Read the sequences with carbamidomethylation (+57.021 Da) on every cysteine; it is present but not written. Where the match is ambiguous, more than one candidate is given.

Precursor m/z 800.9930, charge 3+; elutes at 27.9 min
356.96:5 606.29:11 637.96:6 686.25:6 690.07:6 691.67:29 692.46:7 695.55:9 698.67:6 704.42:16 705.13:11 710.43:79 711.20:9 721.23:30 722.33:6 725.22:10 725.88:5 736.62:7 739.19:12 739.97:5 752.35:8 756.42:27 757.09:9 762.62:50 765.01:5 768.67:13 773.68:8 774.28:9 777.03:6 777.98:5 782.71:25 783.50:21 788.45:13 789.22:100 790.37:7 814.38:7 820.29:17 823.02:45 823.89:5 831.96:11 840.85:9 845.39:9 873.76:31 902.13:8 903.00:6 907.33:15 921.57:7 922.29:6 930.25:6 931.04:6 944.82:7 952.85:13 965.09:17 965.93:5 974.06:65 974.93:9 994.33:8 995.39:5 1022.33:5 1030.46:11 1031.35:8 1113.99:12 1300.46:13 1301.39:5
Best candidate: SSS[+79.9663]LSNTPHASEESSVDEDQSK (about even, 45%); SS[+79.9663]SLSNTPHASEESSVDEDQSK (less likely, 30%); S[+79.9663]SSLSNTPHASEESSVDEDQSK (less likely, 15%); SSSLS[+79.9663]NTPHASEESSVDEDQSK (less likely, 5%)
Protein: Protein phosphatase Slingshot homolog 2 (Ssh2, Q5SW75); Residues: 706-727; Species: Mus musculus
Assignments for the first candidate: 606.29 y5 | 721.23 y6 | 820.29 y7 | 907.33 y8 | 994.33 y9 | 774.28 y14++ | 823.02 y15++ | 873.76 y16++ | 930.25 y17++ | 974.06 y18++ | 1030.46 y19++ | 1113.99 y20++ | 757.09 b7 | 704.42 b13++ | 840.85 b16++ | 965.09 y18-H2O++ | 710.43 y20-H3PO4+++ | 756.42 b8-H3PO4 | 698.67 b14-H3PO4++ | 831.96 b16-H2O++ | 782.71 b15-NH3++ or b15-H2O++ | 768.67 precursor-H3PO4+++ | 722.33 y6 iso1 | 995.39 y9 iso1

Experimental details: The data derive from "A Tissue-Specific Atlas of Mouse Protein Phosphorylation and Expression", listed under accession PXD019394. Sample: Mus musculus. Experimental condition: run type: fraction series; material: testis; extract: phosphopeptides, SCX-IMAC enrichment; fraction: 7. The protease here was trypsin. For these measurements the instrument was LTQ Orbitrap and fragmentation was done by CID. Low-resolution MS/MS; allow 0.5 m/z on fragment masses.